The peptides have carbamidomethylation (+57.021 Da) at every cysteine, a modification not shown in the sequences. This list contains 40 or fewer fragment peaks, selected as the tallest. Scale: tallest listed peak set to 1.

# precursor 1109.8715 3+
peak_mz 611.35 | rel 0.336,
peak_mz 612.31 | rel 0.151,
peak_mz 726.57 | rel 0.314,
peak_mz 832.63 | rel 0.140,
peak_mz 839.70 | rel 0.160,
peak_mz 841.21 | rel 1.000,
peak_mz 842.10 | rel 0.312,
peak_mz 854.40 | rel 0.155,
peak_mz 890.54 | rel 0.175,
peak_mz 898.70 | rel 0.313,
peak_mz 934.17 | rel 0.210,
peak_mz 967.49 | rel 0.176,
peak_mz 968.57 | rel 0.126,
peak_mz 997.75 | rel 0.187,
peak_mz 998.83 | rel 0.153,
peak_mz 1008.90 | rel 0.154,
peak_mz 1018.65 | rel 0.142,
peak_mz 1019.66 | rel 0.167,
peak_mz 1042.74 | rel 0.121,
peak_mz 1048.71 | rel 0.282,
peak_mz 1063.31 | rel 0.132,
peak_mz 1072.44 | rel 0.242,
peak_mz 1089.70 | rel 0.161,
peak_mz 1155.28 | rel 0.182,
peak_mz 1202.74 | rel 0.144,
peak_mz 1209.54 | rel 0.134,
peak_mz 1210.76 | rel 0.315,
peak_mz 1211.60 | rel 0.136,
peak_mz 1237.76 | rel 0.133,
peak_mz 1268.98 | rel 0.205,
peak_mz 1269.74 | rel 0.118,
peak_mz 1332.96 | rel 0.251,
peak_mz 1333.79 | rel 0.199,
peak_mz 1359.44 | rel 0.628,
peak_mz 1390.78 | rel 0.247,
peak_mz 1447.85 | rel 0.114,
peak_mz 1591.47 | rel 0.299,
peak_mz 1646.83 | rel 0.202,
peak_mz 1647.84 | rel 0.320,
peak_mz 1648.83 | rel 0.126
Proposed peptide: LASYLDKVQALEEAN[+0.9840]N[+0.9840]DLENKIQDWYDK
Confidence in the match: 50%
Other possibilities: LASYLDKVQALEEAN[+0.9840]NDLEN[+0.9840]KIQDWYDK (confidence 30%); LASYLDKVQALEEANN[+0.9840]DLEN[+0.9840]KIQDWYDK (confidence 10%)
The peaks do not settle the modification site.
Species: Homo sapiens
Precursor neutral mass: 3326.593 Da
Ions assigned for the first candidate: 611.35: y4; 854.40: y6; 967.49: y7; 1209.54: y9; 726.57: y11^2; 898.70: y14^2; 1063.31: y17^2; 1268.98: y21^2; 1390.78: y23^2; 1019.66: y25^3; 1048.71: y26^3; 1072.44: y27^3; 890.54: b8; 1018.65: b9; 1089.70: b10; 1202.74: b11; 1646.83: b15; 1237.76: b22^2; 1359.44: b24^2; 1591.47: b27^2; 1210.76: y20-H2O^2; 612.31: y4 isotope; 968.57: y7 isotope

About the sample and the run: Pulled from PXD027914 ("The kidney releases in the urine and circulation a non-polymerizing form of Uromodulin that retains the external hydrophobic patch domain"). Biological source: Homo sapiens. Sample conditions: method: Orbitrap Fusion Lumos, trypsin digest, CID. Proteolysis was carried out with trypsin. Fragmentation was done with CID. Fragments were measured at unit resolution, so match them within 0.5 m/z.